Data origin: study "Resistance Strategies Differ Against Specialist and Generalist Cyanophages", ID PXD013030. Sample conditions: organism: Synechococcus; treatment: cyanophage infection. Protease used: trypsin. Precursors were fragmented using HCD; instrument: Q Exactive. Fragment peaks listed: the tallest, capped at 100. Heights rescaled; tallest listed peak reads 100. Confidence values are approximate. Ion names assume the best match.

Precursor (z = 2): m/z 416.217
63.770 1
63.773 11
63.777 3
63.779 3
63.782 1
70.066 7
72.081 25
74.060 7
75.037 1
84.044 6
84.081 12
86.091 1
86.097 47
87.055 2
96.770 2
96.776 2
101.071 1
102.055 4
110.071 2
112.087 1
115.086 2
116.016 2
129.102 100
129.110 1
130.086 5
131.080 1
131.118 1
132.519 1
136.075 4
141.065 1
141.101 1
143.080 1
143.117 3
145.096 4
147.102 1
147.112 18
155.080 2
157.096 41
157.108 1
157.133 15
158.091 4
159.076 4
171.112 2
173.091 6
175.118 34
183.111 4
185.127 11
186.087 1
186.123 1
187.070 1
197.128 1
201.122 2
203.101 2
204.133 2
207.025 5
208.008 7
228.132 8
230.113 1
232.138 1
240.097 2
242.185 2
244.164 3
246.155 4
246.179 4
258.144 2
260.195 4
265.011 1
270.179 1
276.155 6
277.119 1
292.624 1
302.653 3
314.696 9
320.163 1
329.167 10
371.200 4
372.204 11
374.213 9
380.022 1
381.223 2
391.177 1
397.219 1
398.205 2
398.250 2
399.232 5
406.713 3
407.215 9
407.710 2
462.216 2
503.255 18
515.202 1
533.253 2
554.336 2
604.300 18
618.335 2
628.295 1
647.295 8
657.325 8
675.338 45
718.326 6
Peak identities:
- y1 +R, 175.118
- y2 +A, 246.155
- y3 +Q, 374.213
- y4 +E, 503.255
- y5 +T, 604.300
- y5++, 302.653
- y6 +A, 675.338
- b2 +GV, 157.096
- b3 +A, 228.132
- y1-H2O, 157.108
- y1-NH3, 158.091
- y6-H2O++, 329.167
- a2, 129.102
- p-H2O++, 407.215
- internal-VA-CO, 143.117
- internal-AT-CO, 145.096
- internal-AT-H2O, 155.080
- internal-VA, 171.112
- internal-AT, 173.091
- imm. V, 72.081
- imm. T, 74.060
- imm. E-H2O, 84.044
- imm. Q, 101.071
- imm. E, 102.055
- imm. R-NH3, 112.087
Proposed peptide: GVATEQAR, confident, 99%
Mods: none; Chemical formula: C33H58N12O13; Neutral mass: 830.419 Da; Order not fixed by the main ion series: G1-V2